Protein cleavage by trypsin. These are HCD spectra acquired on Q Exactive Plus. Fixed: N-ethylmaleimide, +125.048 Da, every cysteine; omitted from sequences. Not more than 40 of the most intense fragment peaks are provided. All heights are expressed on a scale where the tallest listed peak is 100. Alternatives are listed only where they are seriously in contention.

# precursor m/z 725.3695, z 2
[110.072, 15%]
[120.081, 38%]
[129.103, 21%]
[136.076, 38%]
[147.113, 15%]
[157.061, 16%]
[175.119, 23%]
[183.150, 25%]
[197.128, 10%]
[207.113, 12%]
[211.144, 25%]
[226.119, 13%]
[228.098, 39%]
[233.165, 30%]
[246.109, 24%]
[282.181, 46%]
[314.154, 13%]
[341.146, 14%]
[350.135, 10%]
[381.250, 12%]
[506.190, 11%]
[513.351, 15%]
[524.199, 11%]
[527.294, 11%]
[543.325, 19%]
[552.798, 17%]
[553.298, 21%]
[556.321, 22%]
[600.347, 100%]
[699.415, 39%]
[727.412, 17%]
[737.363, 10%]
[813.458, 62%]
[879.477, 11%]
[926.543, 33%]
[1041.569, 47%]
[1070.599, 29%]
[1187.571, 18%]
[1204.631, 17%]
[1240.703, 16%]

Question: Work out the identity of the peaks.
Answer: y6 600.347, y8 813.458, y10 1041.569, b3-H2O 228.098, y7 699.415, immonium Y 136.076, y9 926.543, internal PL 211.144, internal PL-CO 183.150, b3 246.109, y1 175.119, y5 543.325, y11 1204.631, b2-H2O 157.061, b5-H2O 506.190, b5 524.199, internal AYD 350.135

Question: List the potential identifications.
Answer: SSAYDLNVGGPLTR
Certainty: 99%

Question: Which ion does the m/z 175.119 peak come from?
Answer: At m/z 175.119: y1, corresponding to the last residue (R), charge 1+.

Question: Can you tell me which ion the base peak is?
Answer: Peak m/z 600.347 -> y6: the last 6 residues (GGPLTR), charge 1+.

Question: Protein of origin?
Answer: RB1-inducible coiled-coil protein 1 (CG1347-RB, B6IDM3), residues 951 to 964 (not unique: other genes encoding it, 2).

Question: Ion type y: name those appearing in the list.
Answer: y1, y5, y6, y7, y8, y9, y10 and y11.